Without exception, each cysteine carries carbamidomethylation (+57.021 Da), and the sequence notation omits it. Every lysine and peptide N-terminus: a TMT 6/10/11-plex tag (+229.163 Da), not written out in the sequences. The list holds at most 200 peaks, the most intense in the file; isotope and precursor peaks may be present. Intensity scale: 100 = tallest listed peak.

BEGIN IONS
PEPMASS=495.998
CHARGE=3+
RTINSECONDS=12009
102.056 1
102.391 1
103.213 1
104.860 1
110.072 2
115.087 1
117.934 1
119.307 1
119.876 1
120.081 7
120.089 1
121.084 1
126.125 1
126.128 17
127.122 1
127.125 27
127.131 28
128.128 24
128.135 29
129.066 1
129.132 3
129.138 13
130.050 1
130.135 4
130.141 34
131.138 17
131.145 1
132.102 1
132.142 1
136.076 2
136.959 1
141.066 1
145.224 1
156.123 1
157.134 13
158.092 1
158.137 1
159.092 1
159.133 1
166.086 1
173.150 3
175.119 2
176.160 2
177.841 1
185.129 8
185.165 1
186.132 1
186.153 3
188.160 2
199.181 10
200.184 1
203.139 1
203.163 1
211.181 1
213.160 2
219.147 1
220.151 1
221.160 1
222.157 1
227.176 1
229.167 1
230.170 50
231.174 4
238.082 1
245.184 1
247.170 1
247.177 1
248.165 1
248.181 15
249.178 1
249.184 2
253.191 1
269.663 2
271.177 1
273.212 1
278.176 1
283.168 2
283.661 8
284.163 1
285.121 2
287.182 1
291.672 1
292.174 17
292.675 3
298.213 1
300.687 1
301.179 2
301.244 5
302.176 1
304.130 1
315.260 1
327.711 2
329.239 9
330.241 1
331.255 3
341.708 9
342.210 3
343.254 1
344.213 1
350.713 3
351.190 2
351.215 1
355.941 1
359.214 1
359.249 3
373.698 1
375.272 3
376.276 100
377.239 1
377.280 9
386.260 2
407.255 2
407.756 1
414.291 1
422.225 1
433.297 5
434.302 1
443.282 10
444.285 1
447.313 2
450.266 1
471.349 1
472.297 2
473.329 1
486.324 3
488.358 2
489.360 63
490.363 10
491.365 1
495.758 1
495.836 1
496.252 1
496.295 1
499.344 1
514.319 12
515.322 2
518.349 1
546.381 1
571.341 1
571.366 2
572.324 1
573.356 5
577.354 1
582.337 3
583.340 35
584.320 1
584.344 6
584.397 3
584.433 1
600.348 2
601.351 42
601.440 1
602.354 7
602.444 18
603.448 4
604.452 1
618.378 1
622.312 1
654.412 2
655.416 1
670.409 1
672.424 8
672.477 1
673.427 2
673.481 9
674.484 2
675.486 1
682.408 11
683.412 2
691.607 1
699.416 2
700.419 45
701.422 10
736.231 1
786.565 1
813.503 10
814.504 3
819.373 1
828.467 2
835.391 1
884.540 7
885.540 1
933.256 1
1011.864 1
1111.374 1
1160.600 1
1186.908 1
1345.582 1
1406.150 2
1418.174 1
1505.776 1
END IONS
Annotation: {"376.276": "y1 +K", "489.360": "y2 +I", "245.184": "y2 2+", "602.444": "y3 +L", "673.481": "y4 +A", "786.565": "y5 +L", "329.239": "b1 +V", "443.282": "b2 +N", "514.319": "b3 +A", "601.351": "b4 +S", "700.419": "b5 +V", "813.503": "b6 +L", "884.540": "b7 +A", "359.249": "y1-NH3", "471.349": "y2-H2O", "584.433": "y3-H2O", "583.340": "b4-H2O", "584.320": "b4-NH3", "682.408": "b5-H2O", "301.244": "a1", "486.324": "a3", "573.356": "a4", "672.424": "a5", "157.134": "internal-LA-CO", "185.129": "internal-LA", "185.165": "internal-VL-CO", "199.181": "internal-LI-CO", "213.160": "internal-VL", "227.176": "internal-LI", "298.213": "internal-LAL", "230.170": "intact tag", "126.125": "reporter ion", "126.128": "reporter ion", "127.122": "reporter ion", "127.125": "reporter ion", "127.131": "reporter ion", "128.128": "reporter ion", "128.135": "reporter ion", "129.132": "reporter ion", "129.138": "reporter ion", "130.135": "reporter ion", "130.141": "reporter ion", "131.138": "reporter ion", "131.145": "reporter ion", "132.142": "reporter ion 13C", "158.137": "internal-LA-CO 13C", "186.132": "internal-LA 13C", "200.184": "internal-LI-CO 13C", "231.174": "intact tag 13C", "330.241": "b1 13C", "377.280": "y1 13C", "444.285": "b2 13C", "490.363": "y2 13C", "491.365": "y2 13C2", "515.322": "b3 13C", "584.344": "b4-H2O 13C", "602.354": "b4 13C", "603.448": "y3 13C", "604.452": "y3 13C2", "673.427": "a5 13C", "674.484": "y4 13C", "675.486": "y4 13C2", "683.412": "b5-H2O 13C", "701.422": "b5 13C", "814.504": "b6 13C", "885.540": "b7 13C"}
ID: VNASVLALIK, probability 99%
Mods: only the fixed ones
Monoisotopic mass: 1484.9696 Da
Share of listed intensity explained: 81%
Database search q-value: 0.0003
Observed mass: 1484.972 Da

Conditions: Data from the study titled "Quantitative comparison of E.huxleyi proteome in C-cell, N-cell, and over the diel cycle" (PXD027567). Taxonomy: Emiliania huxleyi. The protein sample was treated with trypsin for digestion. Spectra were recorded on Q Exactive HF using HCD fragmentation.